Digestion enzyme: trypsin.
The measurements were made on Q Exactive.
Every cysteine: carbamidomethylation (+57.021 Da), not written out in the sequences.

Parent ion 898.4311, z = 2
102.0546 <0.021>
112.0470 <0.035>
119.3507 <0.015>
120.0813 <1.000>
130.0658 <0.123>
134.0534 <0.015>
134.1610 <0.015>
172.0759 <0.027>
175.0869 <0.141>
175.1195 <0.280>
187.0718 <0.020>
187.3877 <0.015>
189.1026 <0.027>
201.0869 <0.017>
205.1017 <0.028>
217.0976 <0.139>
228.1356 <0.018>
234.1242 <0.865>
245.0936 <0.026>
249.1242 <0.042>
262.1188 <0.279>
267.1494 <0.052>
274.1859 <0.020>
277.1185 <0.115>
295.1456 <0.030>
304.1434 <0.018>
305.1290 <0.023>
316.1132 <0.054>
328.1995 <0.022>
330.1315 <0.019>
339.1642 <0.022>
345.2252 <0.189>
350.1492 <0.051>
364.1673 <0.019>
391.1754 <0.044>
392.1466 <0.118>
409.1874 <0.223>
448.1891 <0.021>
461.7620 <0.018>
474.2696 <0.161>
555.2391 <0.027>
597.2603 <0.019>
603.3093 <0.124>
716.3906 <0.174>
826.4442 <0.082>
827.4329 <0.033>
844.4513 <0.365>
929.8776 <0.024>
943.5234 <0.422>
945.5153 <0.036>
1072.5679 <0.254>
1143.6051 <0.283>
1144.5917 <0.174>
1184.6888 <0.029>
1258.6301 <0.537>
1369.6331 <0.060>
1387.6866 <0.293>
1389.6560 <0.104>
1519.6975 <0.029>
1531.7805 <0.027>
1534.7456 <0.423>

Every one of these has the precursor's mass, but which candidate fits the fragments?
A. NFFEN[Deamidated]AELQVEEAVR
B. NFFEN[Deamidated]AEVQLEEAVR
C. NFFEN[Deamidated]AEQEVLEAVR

NFFEN[Deamidated]AEVQLEEAVR, labeled B. The b and y ion matches total 13 for A, 15 for B and 12 for C.

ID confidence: high, 98%
Fragment ions:
102.0546 → imm(E)
120.0813 → imm(F)
175.1195 → y1
187.0718 → N[Deamidated]A internal
201.0869 → AE internal
228.1356 → VQ internal
234.1242 → a2
245.0936 → b2-NH3
249.1242 → FE-CO internal
262.1188 → b2
267.1494 → FF-CO internal
274.1859 → y2
277.1185 → FE internal
295.1456 → FF internal
316.1132 → EN[Deamidated]A internal
328.1995 → y3-NH3
330.1315 → EEA internal
345.2252 → y3
391.1754 → b3-H2O
392.1466 → FEN[Deamidated] internal
409.1874 → b3
474.2696 → y4
603.3093 → y5
716.3906 → y6
826.4442 → y7-H2O
827.4329 → y7-NH3
844.4513 → y7
943.5234 → y8
1072.5679 → y9
1143.6051 → y10
1258.6301 → y11
1387.6866 → y12
1534.7456 → y13